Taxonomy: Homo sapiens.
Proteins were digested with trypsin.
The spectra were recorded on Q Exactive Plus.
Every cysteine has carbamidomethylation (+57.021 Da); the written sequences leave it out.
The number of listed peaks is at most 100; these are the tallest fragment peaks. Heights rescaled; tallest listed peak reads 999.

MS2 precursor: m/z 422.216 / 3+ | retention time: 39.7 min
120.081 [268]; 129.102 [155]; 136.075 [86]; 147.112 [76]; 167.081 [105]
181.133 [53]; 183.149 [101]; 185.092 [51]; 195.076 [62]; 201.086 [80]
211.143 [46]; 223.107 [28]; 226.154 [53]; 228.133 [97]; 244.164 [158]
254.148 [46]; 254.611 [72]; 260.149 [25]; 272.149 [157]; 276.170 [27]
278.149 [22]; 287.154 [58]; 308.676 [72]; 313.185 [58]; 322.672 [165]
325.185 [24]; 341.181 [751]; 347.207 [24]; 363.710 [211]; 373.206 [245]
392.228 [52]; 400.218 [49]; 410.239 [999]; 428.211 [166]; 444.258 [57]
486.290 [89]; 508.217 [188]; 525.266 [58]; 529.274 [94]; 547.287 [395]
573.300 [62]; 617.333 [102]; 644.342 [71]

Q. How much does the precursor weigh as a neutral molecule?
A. 1263.626 Da, calculated as (m/z − 1.00728) × 3.

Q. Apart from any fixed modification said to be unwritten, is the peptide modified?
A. Yes (phosphorylation on S9).

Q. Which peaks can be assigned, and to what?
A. 147.112 [y1 +K] | 244.164 [y2 +P] | 508.217 [y4 +PS(ph)] | 254.611 [y4^2] | 276.170 [b2 +FK] | 347.207 [b3 +A] | 547.287 [b5 +EA] | 644.342 [b6 +P] | 322.672 [b6^2] | 129.102 [y1-H2O] | 226.154 [y2-H2O] | 313.185 [y3-H3PO4] | 410.239 [y4-H3PO4] | 529.274 [b5-H2O] | 183.149 [int. PL-CO] | 201.086 [int. AE] | 211.143 [int. PL] | 400.218 [int. KAEA] | 120.081 [imm F]

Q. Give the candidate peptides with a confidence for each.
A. FKAEAPLPS(ph)PK - high, 99%

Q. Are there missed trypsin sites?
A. 1; cleavage was missed after K2.

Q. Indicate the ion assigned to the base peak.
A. mz=410.239; ion=y4-H3PO4; description=the last 4 residues (PSPK), charge 1+ after loss of phosphoric acid

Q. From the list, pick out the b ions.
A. b2, b3, b5 and b6.

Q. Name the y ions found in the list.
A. y1, y2 and y4.